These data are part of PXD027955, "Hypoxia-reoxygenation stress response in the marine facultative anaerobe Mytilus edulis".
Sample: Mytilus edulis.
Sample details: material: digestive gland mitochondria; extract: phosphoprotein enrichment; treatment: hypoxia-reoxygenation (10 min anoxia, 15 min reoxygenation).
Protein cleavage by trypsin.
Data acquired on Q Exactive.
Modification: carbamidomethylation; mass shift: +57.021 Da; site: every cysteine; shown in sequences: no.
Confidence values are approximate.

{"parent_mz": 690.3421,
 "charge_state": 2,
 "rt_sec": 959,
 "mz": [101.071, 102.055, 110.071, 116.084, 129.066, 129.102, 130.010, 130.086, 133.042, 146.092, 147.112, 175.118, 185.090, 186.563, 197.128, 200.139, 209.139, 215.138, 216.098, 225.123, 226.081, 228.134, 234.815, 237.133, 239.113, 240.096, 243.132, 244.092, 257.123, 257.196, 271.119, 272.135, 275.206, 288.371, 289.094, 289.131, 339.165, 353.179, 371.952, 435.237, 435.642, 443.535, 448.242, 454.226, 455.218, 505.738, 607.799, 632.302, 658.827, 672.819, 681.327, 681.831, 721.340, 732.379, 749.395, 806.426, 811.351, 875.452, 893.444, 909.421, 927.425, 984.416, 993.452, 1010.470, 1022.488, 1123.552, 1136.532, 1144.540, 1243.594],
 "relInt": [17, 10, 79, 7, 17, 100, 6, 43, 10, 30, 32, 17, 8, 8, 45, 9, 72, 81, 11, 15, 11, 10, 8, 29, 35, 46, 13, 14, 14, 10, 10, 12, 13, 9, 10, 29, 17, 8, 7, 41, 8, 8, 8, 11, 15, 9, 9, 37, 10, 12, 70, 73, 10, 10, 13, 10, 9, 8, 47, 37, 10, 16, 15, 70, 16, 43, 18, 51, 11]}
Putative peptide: QQITCQSVCKK [confident, 99%]
Modifications: only the fixed ones
Molecular formula: C55H98N18O19S2
Calculated mass: 1378.6697 Da
Backbone bonds with an ion: 7 of 10
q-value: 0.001
What each peak is:
ion	m/z
y1	147.112
y2	275.206
y3	435.237
y6	749.395
y7	909.421
y7++	455.218
y8	1010.470
y8++	505.738
y9	1123.552
b2	257.123
y1-H2O	129.102
y1-NH3	130.086
y2-H2O	257.196
y8-NH3	993.452
b2-H2O	239.113
b2-NH3	240.096
b3-NH3	353.179
b4-NH3	454.226
b8-H2O	927.425
a1	101.071
p-H2O++	681.327
p-NH3++	681.831
immonium C(cam)	133.042